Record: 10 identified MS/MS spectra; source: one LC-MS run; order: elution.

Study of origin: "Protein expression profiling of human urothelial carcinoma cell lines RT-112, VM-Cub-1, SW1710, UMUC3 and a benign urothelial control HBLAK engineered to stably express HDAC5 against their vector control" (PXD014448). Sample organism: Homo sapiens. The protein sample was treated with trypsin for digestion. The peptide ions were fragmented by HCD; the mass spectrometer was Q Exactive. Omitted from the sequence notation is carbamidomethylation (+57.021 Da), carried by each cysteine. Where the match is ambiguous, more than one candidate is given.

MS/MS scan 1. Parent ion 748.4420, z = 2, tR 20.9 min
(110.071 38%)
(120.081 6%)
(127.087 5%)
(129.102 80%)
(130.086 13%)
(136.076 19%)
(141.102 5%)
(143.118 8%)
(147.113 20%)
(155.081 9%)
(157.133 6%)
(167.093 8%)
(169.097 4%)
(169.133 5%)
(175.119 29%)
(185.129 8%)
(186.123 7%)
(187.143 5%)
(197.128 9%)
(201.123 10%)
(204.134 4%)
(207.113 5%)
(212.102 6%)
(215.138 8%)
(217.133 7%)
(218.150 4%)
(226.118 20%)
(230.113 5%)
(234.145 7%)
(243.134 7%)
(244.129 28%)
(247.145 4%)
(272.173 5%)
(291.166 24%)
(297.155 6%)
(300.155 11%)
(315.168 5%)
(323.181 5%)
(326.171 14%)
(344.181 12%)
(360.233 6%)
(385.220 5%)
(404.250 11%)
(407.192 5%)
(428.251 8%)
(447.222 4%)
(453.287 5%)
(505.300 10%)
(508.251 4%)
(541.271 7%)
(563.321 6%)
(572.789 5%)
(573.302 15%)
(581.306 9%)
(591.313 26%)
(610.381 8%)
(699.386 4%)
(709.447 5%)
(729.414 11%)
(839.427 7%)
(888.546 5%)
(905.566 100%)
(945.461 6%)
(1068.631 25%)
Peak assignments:
110.071  Imm-H
136.076  Imm-Y
157.133  a2
169.133  PV-CO internal
175.119  y1
185.129  b2
186.123  GK internal
197.128  PV internal
244.129  DK internal
300.155  b3
315.168  ADK internal
360.233  y3
385.220  b7-H2O++
407.192  DKY internal
428.251  b4
453.287  y8++
563.321  a5
573.302  b5-H2O
591.313  b5
610.381  y5
709.447  y6
888.546  y8-NH3
905.566  y8
1068.631  y9
Interpretation: LADKYPVVHIGKR
Posterior probability: 99%
Calculated monoisotopic mass: 1494.8671 Da

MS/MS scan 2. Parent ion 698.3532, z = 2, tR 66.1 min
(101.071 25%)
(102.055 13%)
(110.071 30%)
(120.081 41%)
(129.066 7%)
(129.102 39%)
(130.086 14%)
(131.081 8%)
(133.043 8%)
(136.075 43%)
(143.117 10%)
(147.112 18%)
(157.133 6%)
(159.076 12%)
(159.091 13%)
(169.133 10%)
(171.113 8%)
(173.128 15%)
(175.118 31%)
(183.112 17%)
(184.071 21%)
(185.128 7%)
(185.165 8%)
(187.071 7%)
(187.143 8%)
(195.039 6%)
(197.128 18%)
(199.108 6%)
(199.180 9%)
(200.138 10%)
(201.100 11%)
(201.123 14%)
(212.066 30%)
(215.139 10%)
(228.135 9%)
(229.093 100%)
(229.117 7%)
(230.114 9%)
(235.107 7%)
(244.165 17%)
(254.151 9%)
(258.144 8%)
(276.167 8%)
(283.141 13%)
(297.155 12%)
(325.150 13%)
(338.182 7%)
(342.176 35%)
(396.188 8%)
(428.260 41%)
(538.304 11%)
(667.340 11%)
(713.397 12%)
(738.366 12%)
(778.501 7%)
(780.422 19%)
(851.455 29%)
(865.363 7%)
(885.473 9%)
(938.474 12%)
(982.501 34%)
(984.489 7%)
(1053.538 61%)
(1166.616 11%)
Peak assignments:
102.055  Imm-E
120.081  Imm-F
129.102  y1-H2O
130.086  y1-NH3
147.112  y1
173.128  a2
183.112  b2-H2O
201.123  b2
244.165  a3
254.151  b3-H2O
738.366  y6
851.455  y7
938.474  y8
Interpretation: LSAGESISLDEFK
Posterior probability: 90%
Calculated monoisotopic mass: 1394.6929 Da

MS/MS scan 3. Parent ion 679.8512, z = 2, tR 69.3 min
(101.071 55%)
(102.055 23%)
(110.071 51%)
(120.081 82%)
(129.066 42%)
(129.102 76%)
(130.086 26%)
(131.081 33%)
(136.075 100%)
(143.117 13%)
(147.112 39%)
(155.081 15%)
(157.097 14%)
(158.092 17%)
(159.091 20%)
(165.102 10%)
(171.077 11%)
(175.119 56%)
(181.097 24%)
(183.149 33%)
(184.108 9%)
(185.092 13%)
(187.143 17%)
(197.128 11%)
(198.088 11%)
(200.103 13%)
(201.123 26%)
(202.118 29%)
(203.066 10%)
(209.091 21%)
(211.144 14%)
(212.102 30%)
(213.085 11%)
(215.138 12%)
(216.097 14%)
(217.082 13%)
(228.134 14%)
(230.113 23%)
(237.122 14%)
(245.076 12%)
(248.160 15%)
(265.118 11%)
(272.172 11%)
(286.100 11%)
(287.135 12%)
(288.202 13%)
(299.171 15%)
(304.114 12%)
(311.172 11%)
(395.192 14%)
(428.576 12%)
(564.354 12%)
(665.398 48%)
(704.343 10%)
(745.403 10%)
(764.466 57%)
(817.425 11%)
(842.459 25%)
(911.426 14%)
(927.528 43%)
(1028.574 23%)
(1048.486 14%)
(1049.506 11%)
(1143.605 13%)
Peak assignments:
101.071  a2
129.066  b2
136.075  Imm-Y
158.092  y1-NH3
175.119  y1
198.088  b3-H2O
216.097  b3
288.202  y2
304.114  SDT internal
564.354  y4
665.398  y5
764.466  y6
927.528  y7
1028.574  y8
1143.605  y9
Interpretation: GASDTYVTYLIR
Posterior probability: 99%
Calculated monoisotopic mass: 1357.6878 Da

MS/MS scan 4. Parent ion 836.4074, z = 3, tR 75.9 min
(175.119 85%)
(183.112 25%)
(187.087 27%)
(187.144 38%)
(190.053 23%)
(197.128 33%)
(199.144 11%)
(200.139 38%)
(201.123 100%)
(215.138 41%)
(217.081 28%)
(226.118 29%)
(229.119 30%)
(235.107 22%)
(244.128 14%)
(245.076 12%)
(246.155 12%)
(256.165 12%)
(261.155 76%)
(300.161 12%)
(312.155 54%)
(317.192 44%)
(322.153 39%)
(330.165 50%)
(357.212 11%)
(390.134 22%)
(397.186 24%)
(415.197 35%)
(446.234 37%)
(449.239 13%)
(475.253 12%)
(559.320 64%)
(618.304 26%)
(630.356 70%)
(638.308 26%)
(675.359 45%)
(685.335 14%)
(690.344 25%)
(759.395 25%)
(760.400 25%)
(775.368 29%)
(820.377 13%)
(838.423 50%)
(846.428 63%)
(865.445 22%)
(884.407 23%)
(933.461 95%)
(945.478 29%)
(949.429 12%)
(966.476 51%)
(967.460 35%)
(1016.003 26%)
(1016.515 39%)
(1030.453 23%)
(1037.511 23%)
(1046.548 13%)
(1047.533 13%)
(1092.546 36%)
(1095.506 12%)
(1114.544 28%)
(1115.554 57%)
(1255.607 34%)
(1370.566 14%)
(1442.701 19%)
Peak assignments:
175.119  y1
187.144  a2
197.128  b2-H2O
215.138  b2
312.155  b3-H2O
330.165  b3
357.212  IKD internal
675.359  y5
838.423  y6
966.476  y7
967.460  y16++
1016.003  y17++
1037.511  y8
Interpretation: LTDFPPIKDQADEAQYCQLVR
Posterior probability: 90%
Calculated monoisotopic mass: 2506.2162 Da

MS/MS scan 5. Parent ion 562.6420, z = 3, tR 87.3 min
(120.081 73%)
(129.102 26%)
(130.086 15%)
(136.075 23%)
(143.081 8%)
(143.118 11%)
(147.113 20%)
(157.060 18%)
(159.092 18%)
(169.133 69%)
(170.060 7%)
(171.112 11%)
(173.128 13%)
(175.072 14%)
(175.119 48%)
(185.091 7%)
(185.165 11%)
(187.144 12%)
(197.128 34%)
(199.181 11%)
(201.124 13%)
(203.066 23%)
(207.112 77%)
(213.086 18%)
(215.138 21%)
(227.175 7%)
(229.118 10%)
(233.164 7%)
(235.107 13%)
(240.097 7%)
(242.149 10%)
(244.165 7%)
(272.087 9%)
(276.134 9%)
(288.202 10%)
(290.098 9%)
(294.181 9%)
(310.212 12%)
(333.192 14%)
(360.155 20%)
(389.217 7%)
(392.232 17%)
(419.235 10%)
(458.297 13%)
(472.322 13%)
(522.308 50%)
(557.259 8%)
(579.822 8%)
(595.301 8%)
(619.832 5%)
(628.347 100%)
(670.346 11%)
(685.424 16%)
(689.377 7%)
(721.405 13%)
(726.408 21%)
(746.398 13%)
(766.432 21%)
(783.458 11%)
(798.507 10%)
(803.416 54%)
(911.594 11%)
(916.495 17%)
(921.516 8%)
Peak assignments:
120.081  Imm-F
175.119  y1
207.112  a2
235.107  b2
294.181  PVP internal
360.155  PDF internal
392.232  y6++
522.308  y8++
579.822  y9++
619.832  y10-NH3++
628.347  y10++
726.408  y12++
766.432  y6-NH3
783.458  y6
Interpretation: SFPVPDFLPNQLRR
Posterior probability: 90%
Calculated monoisotopic mass: 1684.9049 Da

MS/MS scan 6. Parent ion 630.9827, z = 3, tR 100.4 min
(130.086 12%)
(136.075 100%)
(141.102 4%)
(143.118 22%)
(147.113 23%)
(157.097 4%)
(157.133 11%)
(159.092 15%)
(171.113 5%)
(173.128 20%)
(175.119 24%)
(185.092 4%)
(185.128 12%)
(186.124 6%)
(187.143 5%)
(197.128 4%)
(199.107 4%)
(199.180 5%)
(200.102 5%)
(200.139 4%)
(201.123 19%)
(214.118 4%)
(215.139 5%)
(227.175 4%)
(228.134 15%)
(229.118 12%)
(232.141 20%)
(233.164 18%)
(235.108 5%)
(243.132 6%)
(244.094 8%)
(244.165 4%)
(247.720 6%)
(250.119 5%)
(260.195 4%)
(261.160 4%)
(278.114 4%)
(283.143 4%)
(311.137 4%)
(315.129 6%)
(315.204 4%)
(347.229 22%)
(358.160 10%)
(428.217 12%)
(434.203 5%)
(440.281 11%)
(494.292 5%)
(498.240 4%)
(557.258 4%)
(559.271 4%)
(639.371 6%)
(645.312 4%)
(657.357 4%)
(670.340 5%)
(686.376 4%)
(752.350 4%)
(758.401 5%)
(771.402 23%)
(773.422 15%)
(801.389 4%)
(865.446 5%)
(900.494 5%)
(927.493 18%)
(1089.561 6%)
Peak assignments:
130.086  y1-NH3
136.075  Imm-Y
147.113  y1
157.097  GV internal
157.133  a2
173.128  SI-CO internal
185.128  b2
186.124  VN-CO internal
200.102  AQ internal
201.123  SI internal
214.118  VN internal
215.139  LE-CO internal
229.118  DL internal
235.108  FS internal
243.132  LE internal
244.094  QD internal
250.119  NY-CO internal
260.195  y2
278.114  NY internal
283.143  YF-CO internal
311.137  YF internal
315.129  AQD internal
347.229  y3
358.160  DLE internal
428.217  b4
434.203  YGVN internal
494.292  y4
657.357  y5
670.340  b6
771.402  y6
927.493  y8
Interpretation: IAQDLEMYGVNYFSIK
Posterior probability: 99%
Calculated monoisotopic mass: 1889.9233 Da

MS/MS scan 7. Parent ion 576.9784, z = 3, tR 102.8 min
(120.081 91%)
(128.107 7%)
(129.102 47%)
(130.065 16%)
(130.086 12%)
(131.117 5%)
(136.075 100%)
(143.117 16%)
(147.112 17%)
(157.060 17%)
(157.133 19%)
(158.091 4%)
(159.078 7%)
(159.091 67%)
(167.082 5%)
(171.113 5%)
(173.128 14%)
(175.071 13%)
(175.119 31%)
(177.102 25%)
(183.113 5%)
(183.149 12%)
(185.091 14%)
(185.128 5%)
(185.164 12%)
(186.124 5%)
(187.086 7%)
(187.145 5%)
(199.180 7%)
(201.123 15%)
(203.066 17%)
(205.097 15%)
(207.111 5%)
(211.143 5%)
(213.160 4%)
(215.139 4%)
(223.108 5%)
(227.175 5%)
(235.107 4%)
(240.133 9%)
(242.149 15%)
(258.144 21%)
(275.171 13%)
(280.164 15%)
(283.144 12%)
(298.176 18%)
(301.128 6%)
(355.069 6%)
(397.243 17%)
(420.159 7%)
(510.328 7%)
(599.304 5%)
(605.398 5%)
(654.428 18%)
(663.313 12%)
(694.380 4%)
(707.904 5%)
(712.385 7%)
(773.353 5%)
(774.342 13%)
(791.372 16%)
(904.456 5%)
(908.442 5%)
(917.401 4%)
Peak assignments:
129.102  y1-H2O
130.086  y1-NH3
147.112  y1
175.071  a2
203.066  b2
258.144  y2-NH3
275.171  y2
599.304  b6
663.313  y5
694.380  b7-H2O
712.385  b7
773.353  y6-H2O
774.342  y6-NH3
791.372  y6
904.456  y7
Interpretation: SDPSIVLLLQCDIQK
Posterior probability: 99%
Calculated monoisotopic mass: 1727.9128 Da

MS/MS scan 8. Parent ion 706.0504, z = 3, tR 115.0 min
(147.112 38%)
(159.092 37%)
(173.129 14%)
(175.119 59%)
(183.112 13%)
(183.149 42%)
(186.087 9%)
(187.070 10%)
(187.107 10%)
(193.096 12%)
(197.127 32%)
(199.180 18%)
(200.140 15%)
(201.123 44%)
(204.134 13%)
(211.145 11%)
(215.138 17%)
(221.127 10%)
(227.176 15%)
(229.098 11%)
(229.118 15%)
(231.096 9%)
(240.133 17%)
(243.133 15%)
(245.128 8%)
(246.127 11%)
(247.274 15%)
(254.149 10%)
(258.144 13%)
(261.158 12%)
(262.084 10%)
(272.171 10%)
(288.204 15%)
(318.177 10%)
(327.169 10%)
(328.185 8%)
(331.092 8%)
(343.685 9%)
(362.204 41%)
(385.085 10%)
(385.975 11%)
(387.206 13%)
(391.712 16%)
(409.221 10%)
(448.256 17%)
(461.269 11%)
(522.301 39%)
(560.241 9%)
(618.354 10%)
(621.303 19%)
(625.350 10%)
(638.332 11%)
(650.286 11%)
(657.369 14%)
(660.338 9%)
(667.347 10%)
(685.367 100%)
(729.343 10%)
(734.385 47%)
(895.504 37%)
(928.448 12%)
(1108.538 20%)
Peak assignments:
147.112  y1
258.144  y2-NH3
362.204  y3
387.206  CLL internal
391.712  b7++
409.221  b4
448.256  b8++
461.269  y4
522.301  b5
621.303  y5
657.369  a6
667.347  b6-H2O
685.367  b6
734.385  y6
895.504  b8
1108.538  y9
Interpretation: HSLALYPLITCLLCVSQK
Posterior probability: 99%
Calculated monoisotopic mass: 2115.1221 Da

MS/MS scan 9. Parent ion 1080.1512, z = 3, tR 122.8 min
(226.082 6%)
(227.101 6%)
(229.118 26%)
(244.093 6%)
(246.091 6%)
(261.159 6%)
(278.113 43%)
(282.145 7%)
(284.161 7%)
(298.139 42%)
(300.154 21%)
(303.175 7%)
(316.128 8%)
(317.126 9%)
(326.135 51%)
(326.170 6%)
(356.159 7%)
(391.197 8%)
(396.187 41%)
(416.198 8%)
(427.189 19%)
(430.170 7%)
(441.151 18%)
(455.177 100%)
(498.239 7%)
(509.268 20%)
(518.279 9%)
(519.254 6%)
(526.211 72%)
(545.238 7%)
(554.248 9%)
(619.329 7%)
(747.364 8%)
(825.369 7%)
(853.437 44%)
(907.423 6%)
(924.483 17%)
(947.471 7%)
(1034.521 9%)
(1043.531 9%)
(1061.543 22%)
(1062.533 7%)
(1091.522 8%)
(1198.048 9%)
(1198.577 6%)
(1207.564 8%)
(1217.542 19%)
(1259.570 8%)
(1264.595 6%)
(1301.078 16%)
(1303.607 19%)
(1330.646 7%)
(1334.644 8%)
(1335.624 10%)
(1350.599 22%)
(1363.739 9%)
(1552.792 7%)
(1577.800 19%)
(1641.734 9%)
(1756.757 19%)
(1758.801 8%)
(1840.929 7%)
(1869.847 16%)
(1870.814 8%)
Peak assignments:
226.082  EN-H2O internal
229.118  VE internal
244.093  EN internal
246.091  NM internal
282.145  VEA-H2O internal
298.139  a3
300.154  VEA internal
316.128  WE internal
317.126  NMA internal
326.135  b3
416.198  NMAV internal
430.170  WEN internal
455.177  b4
518.279  y4
526.211  b5
619.329  y5
825.369  b7
853.437  y7
924.483  y8
1043.531  y9-H2O
1061.543  y9
1207.564  y21++
1334.644  y12
1641.734  y14
1756.757  y15
1869.847  y16
Interpretation: (pyro)-QDVEALWENMAVIDCFASDHAPHTLEEK
Posterior probability: 90%
Calculated monoisotopic mass: 3237.4383 Da

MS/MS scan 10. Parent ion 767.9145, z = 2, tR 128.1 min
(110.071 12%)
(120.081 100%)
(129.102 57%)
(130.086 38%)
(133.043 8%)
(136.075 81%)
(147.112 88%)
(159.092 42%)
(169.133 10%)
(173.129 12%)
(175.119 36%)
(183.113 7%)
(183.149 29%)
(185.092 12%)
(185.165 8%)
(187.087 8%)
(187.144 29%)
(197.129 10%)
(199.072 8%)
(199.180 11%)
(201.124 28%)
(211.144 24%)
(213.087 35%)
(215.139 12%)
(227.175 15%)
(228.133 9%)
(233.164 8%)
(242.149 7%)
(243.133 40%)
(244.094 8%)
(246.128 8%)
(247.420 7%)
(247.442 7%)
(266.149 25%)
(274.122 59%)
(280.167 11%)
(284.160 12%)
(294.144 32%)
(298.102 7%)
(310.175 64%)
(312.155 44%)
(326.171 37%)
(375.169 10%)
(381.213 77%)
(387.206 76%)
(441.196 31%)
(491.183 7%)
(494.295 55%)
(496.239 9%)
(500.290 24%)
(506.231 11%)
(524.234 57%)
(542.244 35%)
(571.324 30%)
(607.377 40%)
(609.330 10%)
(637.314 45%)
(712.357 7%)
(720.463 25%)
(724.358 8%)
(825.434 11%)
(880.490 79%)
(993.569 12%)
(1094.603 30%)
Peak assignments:
129.102  y1-H2O
130.086  y1-NH3
133.043  Imm-C(cam)
136.075  Imm-Y
147.112  y1
173.129  SL-CO internal
183.113  SL-H2O internal
187.144  TI-CO internal
197.129  TI-H2O internal
199.072  b2
199.180  LL-CO internal
201.124  SL internal
215.139  TI internal
227.175  LL internal
243.133  LE internal
246.128  IC-CO internal
274.122  IC internal
284.160  a3
294.144  b3-H2O
310.175  y2
312.155  b3
375.169  TIC internal
381.213  y3
387.206  ICL internal
441.196  b4
494.295  y4
500.290  ICLL internal
524.234  b5-H2O
542.244  b5
607.377  y5
637.314  b6-H2O
720.463  y6
880.490  y7
993.569  y8
Interpretation: (pyro)-QSLETICLLLAYK
Posterior probability: 99%
Calculated monoisotopic mass: 1533.8113 Da